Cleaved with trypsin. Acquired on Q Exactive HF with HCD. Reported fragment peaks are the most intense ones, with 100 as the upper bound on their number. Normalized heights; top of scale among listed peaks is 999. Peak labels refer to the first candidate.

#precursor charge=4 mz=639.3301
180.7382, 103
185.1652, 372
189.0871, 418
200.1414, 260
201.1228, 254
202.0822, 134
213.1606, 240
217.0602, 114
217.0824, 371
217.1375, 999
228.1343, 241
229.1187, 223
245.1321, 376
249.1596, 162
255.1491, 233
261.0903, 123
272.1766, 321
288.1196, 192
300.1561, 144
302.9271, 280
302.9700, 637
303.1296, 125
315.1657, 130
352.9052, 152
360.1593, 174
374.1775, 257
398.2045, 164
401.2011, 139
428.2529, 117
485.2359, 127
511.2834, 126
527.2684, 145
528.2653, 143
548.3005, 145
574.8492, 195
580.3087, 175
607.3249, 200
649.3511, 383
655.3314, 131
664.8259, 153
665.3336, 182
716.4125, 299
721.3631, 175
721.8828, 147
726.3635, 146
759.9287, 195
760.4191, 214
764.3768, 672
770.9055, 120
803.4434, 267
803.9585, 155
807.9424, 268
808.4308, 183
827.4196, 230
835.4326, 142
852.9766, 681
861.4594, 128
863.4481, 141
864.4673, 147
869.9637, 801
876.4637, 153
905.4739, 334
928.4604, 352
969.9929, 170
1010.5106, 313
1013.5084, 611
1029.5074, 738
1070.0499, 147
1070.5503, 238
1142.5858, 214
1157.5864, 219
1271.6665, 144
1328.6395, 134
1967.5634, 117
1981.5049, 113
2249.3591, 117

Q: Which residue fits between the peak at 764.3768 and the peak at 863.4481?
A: The spacing of 99.0713 matches valine (V), whose residue mass is 99.0684.

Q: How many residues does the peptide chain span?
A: 24 residues.

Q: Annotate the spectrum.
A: b2 = 189.0871, int SGG = 202.0822, int GGL = 228.1343, int SEA = 288.1196, b4 = 303.1296, int SGGL = 315.1657, y7-NH3++ = 374.1775, b5-H2O = 398.2045, int LSEA = 401.2011, b6-H2O = 511.2834, y5 = 548.3005, y15+++ = 580.3087, y6 = 649.3511, y7 = 764.3768, y8 = 863.4481, y15++ = 869.9637, y16++ = 905.4739, y17++ = 969.9929, y9 = 1010.5106, y18++ = 1013.5084, y19++ = 1070.0499, y19++ isotope = 1070.5503, y10 = 1157.5864

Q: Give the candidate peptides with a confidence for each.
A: {"TSGGLLSEAPNEKLFFVDTGSKEK": "firm"}

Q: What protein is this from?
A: Ribosome biogenesis protein NOP53 (NOP53, Q9NZM5), residues 73 to 96.

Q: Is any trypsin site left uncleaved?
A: n = 2; after K13 and K22.